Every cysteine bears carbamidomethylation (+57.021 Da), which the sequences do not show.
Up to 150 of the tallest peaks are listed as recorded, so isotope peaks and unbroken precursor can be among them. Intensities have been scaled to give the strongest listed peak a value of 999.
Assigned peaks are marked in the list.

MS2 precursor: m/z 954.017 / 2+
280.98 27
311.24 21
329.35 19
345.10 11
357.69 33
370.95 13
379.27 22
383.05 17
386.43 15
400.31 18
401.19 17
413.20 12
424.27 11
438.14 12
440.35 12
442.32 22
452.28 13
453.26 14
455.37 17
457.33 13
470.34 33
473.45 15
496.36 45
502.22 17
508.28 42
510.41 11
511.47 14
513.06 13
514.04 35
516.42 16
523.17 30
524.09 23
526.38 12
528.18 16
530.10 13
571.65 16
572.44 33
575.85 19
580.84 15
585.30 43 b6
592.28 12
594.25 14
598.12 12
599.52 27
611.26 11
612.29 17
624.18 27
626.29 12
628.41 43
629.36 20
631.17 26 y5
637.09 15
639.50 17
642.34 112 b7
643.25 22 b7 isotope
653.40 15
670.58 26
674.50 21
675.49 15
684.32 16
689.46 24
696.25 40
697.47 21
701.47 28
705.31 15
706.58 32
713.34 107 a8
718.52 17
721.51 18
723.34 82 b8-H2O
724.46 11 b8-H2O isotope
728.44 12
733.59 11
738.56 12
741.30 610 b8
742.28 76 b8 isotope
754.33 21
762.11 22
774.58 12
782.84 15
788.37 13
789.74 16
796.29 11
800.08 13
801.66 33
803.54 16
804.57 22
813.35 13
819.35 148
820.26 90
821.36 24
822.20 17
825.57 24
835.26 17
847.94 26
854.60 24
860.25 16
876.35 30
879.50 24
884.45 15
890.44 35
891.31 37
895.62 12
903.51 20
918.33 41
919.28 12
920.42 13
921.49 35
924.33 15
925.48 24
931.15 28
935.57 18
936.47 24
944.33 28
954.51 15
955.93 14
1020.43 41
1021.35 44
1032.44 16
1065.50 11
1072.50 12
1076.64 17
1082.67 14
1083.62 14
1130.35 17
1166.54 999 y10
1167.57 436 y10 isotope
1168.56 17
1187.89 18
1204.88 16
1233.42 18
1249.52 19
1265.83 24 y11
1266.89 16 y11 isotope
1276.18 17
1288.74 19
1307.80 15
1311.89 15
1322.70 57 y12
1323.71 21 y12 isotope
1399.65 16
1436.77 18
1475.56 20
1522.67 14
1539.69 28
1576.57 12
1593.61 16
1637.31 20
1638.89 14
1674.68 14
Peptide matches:
1. AEAEALGVPPDLIEDVLR [almost certain, 99%]
Modifications: none | Elemental formula: C84H139N21O29 | Theoretical neutral mass: 1906.0048 Da | Bond coverage: 4 of 17 | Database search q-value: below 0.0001 | Species: Escherichia coli | Order not fixed by the main ion series: A1-L6, P9-I13, E14-R18

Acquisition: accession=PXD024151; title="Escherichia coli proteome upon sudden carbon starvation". Biological source: Escherichia coli. The study compares the proteome of Escherichia coli in exponential growth in LB with cells that were suddenly shifted to carbon-free M9 salts for 4 hours. Each condition has two biological replicates, analysed label-free. Experimental condition: material: cells. Enzyme: trypsin. The mass spectrometer used was LTQ Orbitrap Elite, with CID as the fragmentation method. Fragment masses are of low resolution, good to about 0.5 m/z.